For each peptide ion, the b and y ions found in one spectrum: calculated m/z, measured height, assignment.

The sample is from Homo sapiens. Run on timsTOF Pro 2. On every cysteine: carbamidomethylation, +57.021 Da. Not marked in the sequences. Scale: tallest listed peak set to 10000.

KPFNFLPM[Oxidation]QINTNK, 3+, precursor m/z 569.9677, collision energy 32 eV
BEGIN PEAKS
pico 362.203 intens. 1483 = y3
pico 373.223 intens. 6519 = b3
pico 476.246 intens. 4587 = y4
pico 481.242 intens. 10000 = y8^2
pico 487.266 intens. 3655 = b4
pico 537.784 intens. 5620 = y9^2
pico 560.286 intens. 3794 = b9^2
pico 589.330 intens. 4104 = y5
pico 634.335 intens. 5381 = b5
pico 717.389 intens. 2793 = y6
pico 747.419 intens. 8726 = b6
pico 864.424 intens. 3242 = y7
pico 961.477 intens. 6968 = y8
pico 991.507 intens. 2000 = b8
END PEAKS

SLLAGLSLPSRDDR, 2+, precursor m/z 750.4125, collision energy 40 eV
BEGIN PEAKS
pico 201.123 intens. 6206 = b2
pico 290.146 intens. 10000 = y2
pico 314.207 intens. 5986 = b3
pico 405.173 intens. 4424 = y3
pico 555.350 intens. 4126 = b6
pico 745.359 intens. 5874 = y6
pico 755.466 intens. 3940 = b8
pico 945.475 intens. 2900 = y8
pico 1115.580 intens. 3494 = y10
pico 1210.679 intens. 4053 = b12
pico 1325.706 intens. 1710 = b13
END PEAKS

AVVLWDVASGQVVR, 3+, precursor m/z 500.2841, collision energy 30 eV
BEGIN PEAKS
pico 270.181 intens. 5078 = b3
pico 373.256 intens. 2332 = y3
pico 383.265 intens. 4041 = b4
pico 501.314 intens. 6323 = y4
pico 558.336 intens. 6475 = y5
pico 569.345 intens. 6582 = b5
pico 645.368 intens. 10000 = y6
pico 716.405 intens. 4612 = y7
pico 783.440 intens. 5957 = b7
pico 815.473 intens. 4146 = y8
pico 930.500 intens. 6685 = y9
pico 1116.580 intens. 2383 = y10
END PEAKS

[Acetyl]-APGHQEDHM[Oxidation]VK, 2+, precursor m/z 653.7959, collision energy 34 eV
BEGIN PEAKS
pico 393.217 intens. 5103 = y3
pico 530.276 intens. 6987 = y4
pico 645.302 intens. 10000 = y5
pico 774.345 intens. 562 = y6
pico 902.404 intens. 4458 = y7
END PEAKS

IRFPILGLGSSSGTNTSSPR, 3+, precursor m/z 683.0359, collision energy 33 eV
BEGIN PEAKS
pico 270.192 intens. 6016 = b2
pico 272.172 intens. 2295 = y2
pico 359.204 intens. 4849 = y3
pico 399.255 intens. 2078 = b7^2
pico 417.261 intens. 5151 = b3
pico 446.236 intens. 6016 = y4
pico 455.797 intens. 433 = b8^2
pico 484.308 intens. 7314 = b9^2
pico 527.824 intens. 7920 = b10^2
pico 540.749 intens. 6885 = y11^2
pico 547.283 intens. 5498 = y5
pico 569.260 intens. 5239 = y12^2
pico 614.856 intens. 8096 = b12^2
pico 627.398 intens. 4849 = b5
pico 654.313 intens. 4329 = y14^2
pico 661.326 intens. 10000 = y6
pico 710.855 intens. 7100 = y15^2
pico 740.482 intens. 5020 = b6
pico 762.374 intens. 2856 = y7
pico 797.503 intens. 7534 = b7
pico 819.396 intens. 4978 = y8
pico 889.458 intens. 6279 = y18^2
pico 906.428 intens. 5933 = y9
pico 910.587 intens. 5239 = b8
pico 967.609 intens. 3506 = b9
pico 993.460 intens. 8657 = y10
pico 1080.492 intens. 2771 = y11
pico 1137.513 intens. 7012 = y12
pico 1141.673 intens. 4978 = b11
pico 1285.726 intens. 3291 = b13
pico 1307.619 intens. 5151 = y14
END PEAKS

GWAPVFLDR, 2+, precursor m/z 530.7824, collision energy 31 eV
BEGIN PEAKS
pico 244.108 intens. 3474 = b2
pico 403.230 intens. 3896 = y3
pico 412.198 intens. 3838 = b4
pico 511.266 intens. 4109 = b5
pico 550.298 intens. 4199 = y4
pico 649.367 intens. 4290 = y5
pico 746.420 intens. 10000 = y6
pico 817.457 intens. 4109 = y7
END PEAKS

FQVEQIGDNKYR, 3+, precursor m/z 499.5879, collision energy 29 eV
BEGIN PEAKS
pico 276.134 intens. 6572 = b2
pico 375.203 intens. 5762 = b3
pico 376.688 intens. 5713 = y6^2
pico 433.230 intens. 9380 = y7^2
pico 497.259 intens. 4810 = y8^2
pico 504.245 intens. 5000 = b4
pico 580.291 intens. 6143 = b10^2
pico 580.320 intens. 10000 = y4
pico 611.315 intens. 6812 = y10^2
pico 632.304 intens. 3953 = b5
pico 661.822 intens. 6763 = b11^2
pico 675.344 intens. 9810 = y11^2
pico 695.347 intens. 1761 = y5
pico 745.388 intens. 3523 = b6
pico 752.369 intens. 7998 = y6
pico 865.453 intens. 5479 = y7
pico 993.511 intens. 4666 = y8
pico 1122.554 intens. 4333 = y9
END PEAKS

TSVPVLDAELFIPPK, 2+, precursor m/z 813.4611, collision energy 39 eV
BEGIN PEAKS
pico 341.218 intens. 7104 = y3
pico 385.208 intens. 8140 = b4
pico 712.388 intens. 10000 = b7
pico 914.535 intens. 6343 = y8
pico 1029.562 intens. 9312 = y9
pico 1142.646 intens. 4690 = y10
pico 1241.714 intens. 7998 = y11
pico 1338.767 intens. 8691 = y12
END PEAKS